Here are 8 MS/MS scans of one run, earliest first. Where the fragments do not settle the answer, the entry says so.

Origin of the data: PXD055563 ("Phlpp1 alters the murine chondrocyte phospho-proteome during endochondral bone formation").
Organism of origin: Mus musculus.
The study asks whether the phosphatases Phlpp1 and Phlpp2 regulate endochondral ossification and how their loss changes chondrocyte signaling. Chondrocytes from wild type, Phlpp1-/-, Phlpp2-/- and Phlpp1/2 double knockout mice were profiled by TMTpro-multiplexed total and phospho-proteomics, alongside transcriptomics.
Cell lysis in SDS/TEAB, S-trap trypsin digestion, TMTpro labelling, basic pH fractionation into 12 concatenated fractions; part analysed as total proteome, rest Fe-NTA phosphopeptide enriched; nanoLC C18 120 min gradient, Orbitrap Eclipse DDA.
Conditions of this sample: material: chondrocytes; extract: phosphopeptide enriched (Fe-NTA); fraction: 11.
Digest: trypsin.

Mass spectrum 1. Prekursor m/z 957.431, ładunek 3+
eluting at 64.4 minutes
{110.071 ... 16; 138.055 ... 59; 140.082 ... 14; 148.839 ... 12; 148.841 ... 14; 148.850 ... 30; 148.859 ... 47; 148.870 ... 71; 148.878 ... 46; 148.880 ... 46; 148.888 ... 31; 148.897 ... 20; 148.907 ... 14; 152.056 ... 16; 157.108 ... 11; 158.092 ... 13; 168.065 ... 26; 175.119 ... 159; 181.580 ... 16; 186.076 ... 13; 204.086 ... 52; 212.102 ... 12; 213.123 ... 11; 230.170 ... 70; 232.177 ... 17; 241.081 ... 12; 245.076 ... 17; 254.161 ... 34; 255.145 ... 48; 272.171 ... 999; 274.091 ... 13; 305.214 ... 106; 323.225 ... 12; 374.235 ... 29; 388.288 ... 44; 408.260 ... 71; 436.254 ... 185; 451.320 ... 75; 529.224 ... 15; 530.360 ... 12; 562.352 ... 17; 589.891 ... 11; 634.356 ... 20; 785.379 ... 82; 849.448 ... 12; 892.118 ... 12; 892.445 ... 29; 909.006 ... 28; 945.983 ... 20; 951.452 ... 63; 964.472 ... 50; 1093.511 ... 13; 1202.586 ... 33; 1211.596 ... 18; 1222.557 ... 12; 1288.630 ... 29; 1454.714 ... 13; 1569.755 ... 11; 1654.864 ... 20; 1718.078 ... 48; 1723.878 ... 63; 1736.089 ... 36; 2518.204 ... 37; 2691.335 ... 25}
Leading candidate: [TMTpro]-MPTQSDEEK[TMTpro]S[Phospho]PS[Phospho]PTAEDPR (almost certain, 99%)
Labelled peaks:
175.119,y1
272.171,y2
785.379,y7
436.254,b1
634.356,b3
849.448,b5
964.472,b6
1093.511,b7
1222.557,b8
1654.864,b9
157.108,y1-H2O
158.092,y1-NH3
254.161,y2-H2O
255.145,y2-NH3
951.452,y9-H3PO4
1723.878,b10-H3PO4
408.260,a1
245.076,internal DE
529.224,internal PTQSD
562.352,internal EK[TMTpro]
305.214,whole tag

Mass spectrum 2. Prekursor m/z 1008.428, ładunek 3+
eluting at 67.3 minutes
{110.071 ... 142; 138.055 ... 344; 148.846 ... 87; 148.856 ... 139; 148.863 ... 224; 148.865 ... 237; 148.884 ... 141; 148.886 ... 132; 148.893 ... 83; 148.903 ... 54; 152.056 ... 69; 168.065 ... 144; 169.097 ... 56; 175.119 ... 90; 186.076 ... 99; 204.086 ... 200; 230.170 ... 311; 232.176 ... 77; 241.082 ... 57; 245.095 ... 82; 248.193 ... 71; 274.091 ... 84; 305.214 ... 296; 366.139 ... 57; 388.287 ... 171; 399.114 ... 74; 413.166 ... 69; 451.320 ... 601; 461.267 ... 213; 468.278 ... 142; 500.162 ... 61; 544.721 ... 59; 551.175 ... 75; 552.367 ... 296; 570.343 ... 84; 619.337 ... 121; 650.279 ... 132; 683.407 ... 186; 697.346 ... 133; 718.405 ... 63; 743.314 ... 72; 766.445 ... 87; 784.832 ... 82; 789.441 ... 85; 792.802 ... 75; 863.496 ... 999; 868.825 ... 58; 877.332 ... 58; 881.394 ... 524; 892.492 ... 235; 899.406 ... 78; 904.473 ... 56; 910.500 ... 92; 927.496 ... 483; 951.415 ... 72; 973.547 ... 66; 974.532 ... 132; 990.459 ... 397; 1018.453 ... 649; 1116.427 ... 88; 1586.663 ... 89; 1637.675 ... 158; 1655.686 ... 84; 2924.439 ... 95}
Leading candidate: [TMTpro]-YGGDS[Phospho]DHPS[Phospho]DGETSVQPM[Oxidation]MTK[TMTpro] (about even, 40%); or [TMTpro]-YGGDS[Phospho]DHPSDGETS[Phospho]VQPM[Oxidation]MTK[TMTpro] (less likely, 30%); or [TMTpro]-YGGDS[Phospho]DHPSDGET[Phospho]SVQPM[Oxidation]MTK[TMTpro] (less likely, 15%); or another sequence or form (less likely, 15%)
Labelled peaks for the first candidate:
451.320,y1
552.367,y2
683.407,y3
927.496,y5
468.278,b1
697.346,b4
1116.427,b7
766.445,y4-CH4SO
863.496,y5-CH4SO
881.394,b6-H3PO4
1018.453,b7-H3PO4
110.071,immonium H
305.214,whole tag

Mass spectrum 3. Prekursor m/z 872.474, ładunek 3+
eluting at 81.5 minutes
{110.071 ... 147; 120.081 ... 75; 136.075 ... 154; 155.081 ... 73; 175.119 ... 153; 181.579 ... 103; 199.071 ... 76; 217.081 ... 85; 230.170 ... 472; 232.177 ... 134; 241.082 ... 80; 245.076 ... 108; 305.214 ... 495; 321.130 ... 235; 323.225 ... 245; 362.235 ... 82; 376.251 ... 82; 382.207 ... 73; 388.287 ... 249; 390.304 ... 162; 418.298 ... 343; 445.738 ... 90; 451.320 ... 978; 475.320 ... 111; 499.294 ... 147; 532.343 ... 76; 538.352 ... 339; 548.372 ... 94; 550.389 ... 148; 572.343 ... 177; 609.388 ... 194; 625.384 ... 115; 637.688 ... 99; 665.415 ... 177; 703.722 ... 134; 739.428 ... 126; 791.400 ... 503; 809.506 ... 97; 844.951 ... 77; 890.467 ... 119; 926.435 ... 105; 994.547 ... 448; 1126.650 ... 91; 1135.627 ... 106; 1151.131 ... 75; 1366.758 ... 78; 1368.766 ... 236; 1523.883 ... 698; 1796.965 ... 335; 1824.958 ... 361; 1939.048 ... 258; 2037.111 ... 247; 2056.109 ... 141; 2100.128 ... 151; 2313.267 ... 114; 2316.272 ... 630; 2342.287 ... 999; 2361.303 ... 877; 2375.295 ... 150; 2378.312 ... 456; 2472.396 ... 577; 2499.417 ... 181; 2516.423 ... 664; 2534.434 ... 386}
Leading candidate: [TMTpro]-LGGPSASLRPLTS[Phospho]PSANSSK[TMTpro] (more likely than not, 75%); or [TMTpro]-LGGPSASLRPLT[Phospho]SPSANSSK[TMTpro] (less likely, 10%)
Labelled peaks for the first candidate:
451.320,y1
538.352,y2
625.384,y3
739.428,y4
994.547,y7
418.298,b1
475.320,b2
532.343,b3
572.343,b9(2+)
2100.128,y19-H3PO4
1126.650,b9-NH3
1523.883,b13-H3PO4
390.304,a1
305.214,whole tag

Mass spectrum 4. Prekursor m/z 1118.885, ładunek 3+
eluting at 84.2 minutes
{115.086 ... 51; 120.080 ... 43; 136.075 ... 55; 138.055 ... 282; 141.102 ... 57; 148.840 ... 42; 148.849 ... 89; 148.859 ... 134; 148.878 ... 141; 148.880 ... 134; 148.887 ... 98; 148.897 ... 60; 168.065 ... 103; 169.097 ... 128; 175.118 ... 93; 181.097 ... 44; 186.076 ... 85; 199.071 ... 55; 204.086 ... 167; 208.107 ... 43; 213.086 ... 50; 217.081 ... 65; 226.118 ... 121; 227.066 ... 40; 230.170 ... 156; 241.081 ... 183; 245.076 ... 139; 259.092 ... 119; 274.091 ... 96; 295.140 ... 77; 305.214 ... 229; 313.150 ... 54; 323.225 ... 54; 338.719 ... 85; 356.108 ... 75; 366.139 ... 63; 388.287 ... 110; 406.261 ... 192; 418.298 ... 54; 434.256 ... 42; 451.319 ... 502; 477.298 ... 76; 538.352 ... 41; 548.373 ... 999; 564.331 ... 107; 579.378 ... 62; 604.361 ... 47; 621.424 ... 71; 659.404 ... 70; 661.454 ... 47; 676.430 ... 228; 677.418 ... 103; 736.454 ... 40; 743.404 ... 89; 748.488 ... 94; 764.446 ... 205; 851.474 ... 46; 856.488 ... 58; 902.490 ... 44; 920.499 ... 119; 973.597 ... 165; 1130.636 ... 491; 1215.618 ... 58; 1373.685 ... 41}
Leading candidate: [TMTpro]-TASISSS[Phospho]PSEGTPAVGSYGC[Carbamidomethyl]TPQSLPK[TMTpro] (more likely than not, 70%); or [TMTpro]-TASISSSPSEGT[Phospho]PAVGSYGC[Carbamidomethyl]TPQSLPK[TMTpro] (less likely, 5%); or another sequence or form (less likely, 25%)
Labelled peaks for the first candidate:
451.319,y1
548.373,y2
661.454,y3
748.488,y4
973.597,y6
406.261,b1
477.298,b2
564.331,b3
677.418,b4
764.446,b5
851.474,b6
659.404,b4-H2O
920.499,b7-H3PO4
736.454,a5
295.140,internal PQS-H2O
313.150,internal PQS
136.075,immonium Y
305.214,whole tag

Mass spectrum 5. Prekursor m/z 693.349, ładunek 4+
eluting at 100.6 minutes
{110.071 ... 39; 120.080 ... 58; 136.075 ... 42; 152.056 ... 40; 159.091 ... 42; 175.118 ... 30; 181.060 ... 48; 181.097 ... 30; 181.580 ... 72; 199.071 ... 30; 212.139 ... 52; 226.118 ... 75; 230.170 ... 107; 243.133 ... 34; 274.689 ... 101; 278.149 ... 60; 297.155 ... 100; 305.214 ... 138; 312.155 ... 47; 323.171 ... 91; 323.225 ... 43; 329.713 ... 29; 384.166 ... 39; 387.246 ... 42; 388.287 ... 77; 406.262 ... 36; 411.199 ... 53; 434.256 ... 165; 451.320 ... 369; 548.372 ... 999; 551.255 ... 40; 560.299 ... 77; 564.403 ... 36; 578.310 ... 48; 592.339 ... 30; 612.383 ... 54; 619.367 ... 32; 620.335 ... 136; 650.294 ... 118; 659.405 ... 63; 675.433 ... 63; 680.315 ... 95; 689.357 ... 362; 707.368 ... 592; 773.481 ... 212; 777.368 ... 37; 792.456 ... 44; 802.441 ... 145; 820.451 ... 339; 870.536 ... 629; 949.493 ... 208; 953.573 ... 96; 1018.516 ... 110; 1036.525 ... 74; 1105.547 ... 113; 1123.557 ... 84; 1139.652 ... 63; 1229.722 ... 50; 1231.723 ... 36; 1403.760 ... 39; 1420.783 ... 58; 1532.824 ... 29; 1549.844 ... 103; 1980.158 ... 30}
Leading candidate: [TMTpro]-EWSLESSPAQNWT[Phospho]PPQPK[TMTpro] (almost certain, 99%)
Labelled peaks:
451.320,y1
548.372,y2
274.689,y2(2+)
773.481,y4
387.246,y4(2+)
870.536,y5
434.256,b1
620.335,b2
707.368,b3
820.451,b4
949.493,b5
1036.525,b6
1123.557,b7
659.405,y3-NH3
953.573,y6-H3PO4
1139.652,y7-H3PO4
1549.844,y11-H3PO4
689.357,b3-H2O
802.441,b4-H2O
1018.516,b6-H2O
1105.547,b7-H2O
406.262,a1
592.339,a2
792.456,a4
226.118,internal PQ
243.133,internal LE
297.155,internal PAQ
323.171,internal PPQ
411.199,internal PAQN
159.091,immonium W
305.214,whole tag

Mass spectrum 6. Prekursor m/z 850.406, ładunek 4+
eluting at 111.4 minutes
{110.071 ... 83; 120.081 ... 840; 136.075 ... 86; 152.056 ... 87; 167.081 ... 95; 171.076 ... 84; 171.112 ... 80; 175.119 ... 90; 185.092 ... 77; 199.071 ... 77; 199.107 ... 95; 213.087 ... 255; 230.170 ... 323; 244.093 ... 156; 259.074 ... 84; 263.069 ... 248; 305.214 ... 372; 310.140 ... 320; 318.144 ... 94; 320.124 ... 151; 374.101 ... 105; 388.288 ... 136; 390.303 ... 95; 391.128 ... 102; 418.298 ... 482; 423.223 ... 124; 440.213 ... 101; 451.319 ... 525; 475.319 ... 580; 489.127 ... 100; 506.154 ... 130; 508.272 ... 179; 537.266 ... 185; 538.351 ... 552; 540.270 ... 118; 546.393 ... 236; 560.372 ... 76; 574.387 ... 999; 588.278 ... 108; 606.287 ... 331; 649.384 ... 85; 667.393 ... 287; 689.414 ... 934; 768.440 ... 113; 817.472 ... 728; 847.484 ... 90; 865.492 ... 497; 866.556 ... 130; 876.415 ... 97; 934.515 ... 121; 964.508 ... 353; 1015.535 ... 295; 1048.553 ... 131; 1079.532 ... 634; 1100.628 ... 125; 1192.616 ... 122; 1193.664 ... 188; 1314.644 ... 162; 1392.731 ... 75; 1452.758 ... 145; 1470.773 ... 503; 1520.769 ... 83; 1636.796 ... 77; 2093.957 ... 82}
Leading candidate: [TMTpro]-LGVDQM[Oxidation]DLFGDMSTPPDLNS[Phospho]PTESK[TMTpro] (almost certain, 99%)
Labelled peaks:
451.319,y1
538.351,y2
667.393,y3
768.440,y4
865.492,y5
418.298,b1
475.319,b2
574.387,b3
689.414,b4
817.472,b5
964.508,b6
1079.532,b7
1192.616,b8
649.384,y3-H2O
847.484,y5-H2O
934.515,y6-H3PO4
1048.553,y7-H3PO4
1470.773,y11-H3PO4
1015.535,b7-CH4SO
390.303,a1
546.393,a3
171.112,internal TP-CO
185.092,internal PD-CO
199.107,internal TP
213.087,internal PD
244.093,internal DQ
263.069,internal M[Oxidation]D
310.140,internal PPD
320.124,internal FGD
391.128,internal DQM[Oxidation]
423.223,internal PPDL
440.213,internal PDLN
506.154,internal DQM[Oxidation]D
537.266,internal PPDLN
120.081,immonium F
305.214,whole tag

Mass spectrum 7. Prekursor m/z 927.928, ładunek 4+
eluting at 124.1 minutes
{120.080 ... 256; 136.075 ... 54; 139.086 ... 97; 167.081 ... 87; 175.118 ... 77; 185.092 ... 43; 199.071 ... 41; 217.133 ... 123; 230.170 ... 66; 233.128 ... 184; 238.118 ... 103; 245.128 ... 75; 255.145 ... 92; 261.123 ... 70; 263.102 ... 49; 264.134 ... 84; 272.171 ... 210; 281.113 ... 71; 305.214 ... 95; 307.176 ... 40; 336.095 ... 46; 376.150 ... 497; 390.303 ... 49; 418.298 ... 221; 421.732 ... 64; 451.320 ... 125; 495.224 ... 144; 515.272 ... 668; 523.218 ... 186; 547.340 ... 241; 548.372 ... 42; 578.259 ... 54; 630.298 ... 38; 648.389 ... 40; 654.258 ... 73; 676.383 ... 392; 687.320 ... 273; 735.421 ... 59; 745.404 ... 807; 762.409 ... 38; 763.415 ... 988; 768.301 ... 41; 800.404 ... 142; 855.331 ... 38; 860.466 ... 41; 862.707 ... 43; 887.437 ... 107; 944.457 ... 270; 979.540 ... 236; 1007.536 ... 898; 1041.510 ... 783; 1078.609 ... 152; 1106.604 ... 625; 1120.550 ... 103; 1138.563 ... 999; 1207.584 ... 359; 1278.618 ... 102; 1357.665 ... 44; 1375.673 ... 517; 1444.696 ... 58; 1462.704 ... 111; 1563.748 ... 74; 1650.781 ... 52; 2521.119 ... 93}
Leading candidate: [TMTpro]-LEESPFVPYDFMNSSTSPAS[Phospho]PPGSIGDGWPR (almost certain, 99%)
Labelled peaks:
175.118,y1
272.171,y2
515.272,y4
630.298,y5
687.320,y6
800.404,y7
887.437,y8
944.457,y9
1041.510,y10
1138.563,y11
418.298,b1
547.340,b2
676.383,b3
763.415,b4
860.466,b5
1007.536,b6
1106.604,b7
255.145,y2-NH3
1120.550,y11-H2O
1207.584,y12-H3PO4
1278.618,y13-H3PO4
1375.673,y14-H3PO4
1462.704,y15-H3PO4
1563.748,y16-H3PO4
1650.781,y17-H3PO4
745.404,b4-H2O
390.303,a1
648.389,a3
735.421,a4
979.540,a6
1078.609,a7
167.081,internal SP-H2O
185.092,internal SP
217.133,internal PF-CO
233.128,internal PY-CO
245.128,internal PF
261.123,internal PY
263.102,internal DF
336.095,internal PAS[Phospho]
376.150,internal PYD
523.218,internal PYDF
654.258,internal PYDFM
768.301,internal PYDFMN
120.080,immonium F
136.075,immonium Y
305.214,whole tag

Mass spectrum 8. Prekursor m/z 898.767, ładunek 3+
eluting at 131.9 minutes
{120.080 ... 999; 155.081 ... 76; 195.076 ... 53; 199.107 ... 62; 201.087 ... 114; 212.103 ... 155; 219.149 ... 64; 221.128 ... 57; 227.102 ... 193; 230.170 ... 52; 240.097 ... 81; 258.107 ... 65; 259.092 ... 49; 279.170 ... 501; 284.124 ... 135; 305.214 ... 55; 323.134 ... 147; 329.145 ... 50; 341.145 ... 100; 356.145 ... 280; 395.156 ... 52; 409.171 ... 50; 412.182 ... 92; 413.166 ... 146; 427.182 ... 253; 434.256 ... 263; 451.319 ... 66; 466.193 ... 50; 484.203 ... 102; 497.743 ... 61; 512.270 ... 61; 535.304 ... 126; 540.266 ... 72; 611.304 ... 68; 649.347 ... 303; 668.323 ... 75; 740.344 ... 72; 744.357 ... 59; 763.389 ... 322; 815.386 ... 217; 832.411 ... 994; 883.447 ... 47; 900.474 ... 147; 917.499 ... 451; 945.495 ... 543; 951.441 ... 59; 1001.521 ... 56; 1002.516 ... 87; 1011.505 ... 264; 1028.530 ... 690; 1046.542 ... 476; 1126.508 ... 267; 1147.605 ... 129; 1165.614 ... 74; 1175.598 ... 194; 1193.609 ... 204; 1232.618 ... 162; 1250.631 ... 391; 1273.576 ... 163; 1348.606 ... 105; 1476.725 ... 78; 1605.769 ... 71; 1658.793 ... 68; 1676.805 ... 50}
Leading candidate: [TMTpro]-ETNNS[Phospho]LTFGPEEALAEQTVFL (almost certain, 99%)
Labelled peaks:
279.170,y2
434.256,b1
535.304,b2
649.347,b3
763.389,b4
1348.606,b9
832.411,b5-H3PO4
945.495,b6-H3PO4
1046.542,b7-H3PO4
1126.508,b7-H2O
1193.609,b8-H3PO4
1273.576,b8-H2O
1250.631,b9-H3PO4
1476.725,b11-H3PO4
1605.769,b12-H3PO4
1676.805,b13-H3PO4
155.081,internal GP
199.107,internal PE-CO
201.087,internal EA
227.102,internal PE
240.097,internal EQ-H2O
258.107,internal EQ
259.092,internal EE
284.124,internal GPE
329.145,internal AEQ
356.145,internal PEE
413.166,internal GPEE
427.182,internal PEEA
540.266,internal PEEAL
611.304,internal PEEALA
120.080,immonium F
305.214,whole tag